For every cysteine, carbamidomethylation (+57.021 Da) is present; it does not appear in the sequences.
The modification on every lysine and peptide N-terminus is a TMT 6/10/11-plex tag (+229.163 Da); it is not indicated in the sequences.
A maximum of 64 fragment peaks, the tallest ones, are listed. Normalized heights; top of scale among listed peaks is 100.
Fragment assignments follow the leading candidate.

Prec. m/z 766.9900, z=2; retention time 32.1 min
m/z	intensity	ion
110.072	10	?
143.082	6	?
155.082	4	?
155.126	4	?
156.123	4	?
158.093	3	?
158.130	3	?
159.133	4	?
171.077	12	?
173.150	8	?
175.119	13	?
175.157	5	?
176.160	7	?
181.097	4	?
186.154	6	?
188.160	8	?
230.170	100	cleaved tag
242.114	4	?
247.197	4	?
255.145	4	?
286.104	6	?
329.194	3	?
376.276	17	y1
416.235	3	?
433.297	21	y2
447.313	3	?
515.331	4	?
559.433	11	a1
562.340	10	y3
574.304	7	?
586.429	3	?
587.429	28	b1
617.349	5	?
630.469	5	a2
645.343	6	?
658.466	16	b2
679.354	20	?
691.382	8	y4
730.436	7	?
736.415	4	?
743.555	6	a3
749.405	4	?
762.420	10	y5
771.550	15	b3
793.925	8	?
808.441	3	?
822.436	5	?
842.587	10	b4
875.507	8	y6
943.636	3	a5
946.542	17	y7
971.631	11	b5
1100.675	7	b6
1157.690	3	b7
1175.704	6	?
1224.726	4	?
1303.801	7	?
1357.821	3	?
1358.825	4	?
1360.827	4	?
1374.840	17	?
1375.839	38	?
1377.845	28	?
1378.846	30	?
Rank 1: KALAEEGK, probability 99%
Modifications: only the fixed ones; Precursor error: +7.3 ppm; Bond coverage: 7 of 7; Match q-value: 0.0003; Protein: Titin (Ttn, A2ASS6); Taxon: Mus musculus; Measured neutral mass: 1531.965 Da; Order taken from the database: none

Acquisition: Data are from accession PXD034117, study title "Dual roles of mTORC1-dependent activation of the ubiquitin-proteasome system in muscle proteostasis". In terms of species, the sample is from Mus musculus. Sample details: material: skeletal muscle. Enzyme: trypsin. The instrument was Q Exactive HF.